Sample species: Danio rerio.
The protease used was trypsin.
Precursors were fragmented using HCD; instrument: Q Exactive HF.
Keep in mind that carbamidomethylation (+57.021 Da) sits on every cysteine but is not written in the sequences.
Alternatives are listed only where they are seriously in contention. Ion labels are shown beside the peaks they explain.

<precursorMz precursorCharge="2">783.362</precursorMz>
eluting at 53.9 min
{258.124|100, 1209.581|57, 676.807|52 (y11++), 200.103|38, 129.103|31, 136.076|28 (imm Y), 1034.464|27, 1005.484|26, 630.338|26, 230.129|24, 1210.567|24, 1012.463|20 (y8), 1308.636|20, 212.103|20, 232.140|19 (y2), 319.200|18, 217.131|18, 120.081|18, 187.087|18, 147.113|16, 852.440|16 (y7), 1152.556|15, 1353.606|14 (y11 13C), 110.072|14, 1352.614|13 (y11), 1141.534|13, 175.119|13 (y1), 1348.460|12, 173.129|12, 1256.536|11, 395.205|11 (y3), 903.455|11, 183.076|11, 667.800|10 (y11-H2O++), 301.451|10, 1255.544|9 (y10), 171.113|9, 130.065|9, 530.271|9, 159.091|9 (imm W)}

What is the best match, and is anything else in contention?
GGVPNECGTWLYGR
Confidence in the match: 99%
Other candidates: none found
Probable co-eluting peptide: AWVGFDNQESITAK, charge 2, m/z 783.38; its peaks: 147.113 -> y1, 258.124 -> b2, 319.200 -> y3, 1005.484 -> y9, 1152.556 -> y10, 1209.581 -> y11, 1308.636 -> y12